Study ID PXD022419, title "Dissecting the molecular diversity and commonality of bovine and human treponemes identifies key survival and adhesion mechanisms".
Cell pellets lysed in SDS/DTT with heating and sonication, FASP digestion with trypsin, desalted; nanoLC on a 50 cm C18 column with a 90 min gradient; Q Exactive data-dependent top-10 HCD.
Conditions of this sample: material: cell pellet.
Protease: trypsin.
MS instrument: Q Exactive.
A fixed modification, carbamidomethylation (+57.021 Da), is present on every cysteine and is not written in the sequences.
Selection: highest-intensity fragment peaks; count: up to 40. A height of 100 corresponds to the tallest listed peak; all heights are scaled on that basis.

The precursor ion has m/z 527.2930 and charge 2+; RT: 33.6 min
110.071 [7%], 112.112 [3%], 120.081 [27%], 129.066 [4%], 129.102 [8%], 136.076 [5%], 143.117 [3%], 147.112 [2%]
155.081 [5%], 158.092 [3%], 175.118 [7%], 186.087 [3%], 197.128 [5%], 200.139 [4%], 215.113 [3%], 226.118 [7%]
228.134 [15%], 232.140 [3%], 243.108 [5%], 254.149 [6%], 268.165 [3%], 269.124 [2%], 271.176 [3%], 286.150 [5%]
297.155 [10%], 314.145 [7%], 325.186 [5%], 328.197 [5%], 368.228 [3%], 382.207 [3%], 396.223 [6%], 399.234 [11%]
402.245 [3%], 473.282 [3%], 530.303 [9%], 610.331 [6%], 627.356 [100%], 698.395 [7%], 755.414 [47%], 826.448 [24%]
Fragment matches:
ion	m/z
int. AG	129.066
int. PG	155.081
y1-NH3	158.092
y1	175.118
a3	200.139
y2-NH3	215.113
int. GAP	226.118
b3	228.134
y2	232.140
int. AGAP	297.155
int. PGAAV	396.223
y4	402.245
y5	473.282
y6	530.303
y7-NH3	610.331
y7	627.356
y8	698.395
y9	755.414
y10	826.448
Call: GGIAGAPGAAVGR
Est. probability: 0.99
PTMs: none
Elemental formula: C44H76N16O14
Calculated mass: 1052.5727 Da
Error: -1.2 ppm
Matched intensity: 68%
Bond coverage: 9 of 12
Measured neutral mass: 1052.571 Da